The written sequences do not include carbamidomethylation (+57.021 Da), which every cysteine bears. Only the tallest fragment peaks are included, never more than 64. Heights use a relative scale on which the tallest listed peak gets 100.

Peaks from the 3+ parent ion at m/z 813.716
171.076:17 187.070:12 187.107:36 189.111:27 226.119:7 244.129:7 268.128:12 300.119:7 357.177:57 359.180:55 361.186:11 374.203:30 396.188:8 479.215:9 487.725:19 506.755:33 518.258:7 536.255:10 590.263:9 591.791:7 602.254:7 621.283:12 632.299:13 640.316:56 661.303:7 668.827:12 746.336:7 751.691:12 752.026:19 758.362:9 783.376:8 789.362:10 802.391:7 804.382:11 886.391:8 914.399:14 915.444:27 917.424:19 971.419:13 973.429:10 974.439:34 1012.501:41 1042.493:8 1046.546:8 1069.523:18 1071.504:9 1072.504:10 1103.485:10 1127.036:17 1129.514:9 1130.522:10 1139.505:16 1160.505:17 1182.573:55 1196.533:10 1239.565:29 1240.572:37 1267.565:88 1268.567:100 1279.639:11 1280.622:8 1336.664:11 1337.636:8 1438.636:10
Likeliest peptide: LGEGQFGEVHLCEVEGM(ox)EKFK
Probability correct: 60%
Ions assigned:
  357.177 b4
  632.299 b6
  917.424 b9
  802.391 y13-H2O 2+
  1438.636 b13-H2O

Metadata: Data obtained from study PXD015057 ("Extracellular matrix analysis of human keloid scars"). Organism(s): Homo sapiens. Sample details: material: dermis (de-epithelialized skin); extract: 0.5 M sodium chloride (loosely bound ECM fraction). Proteolysis was carried out with trypsin. Instrument = Q Exactive.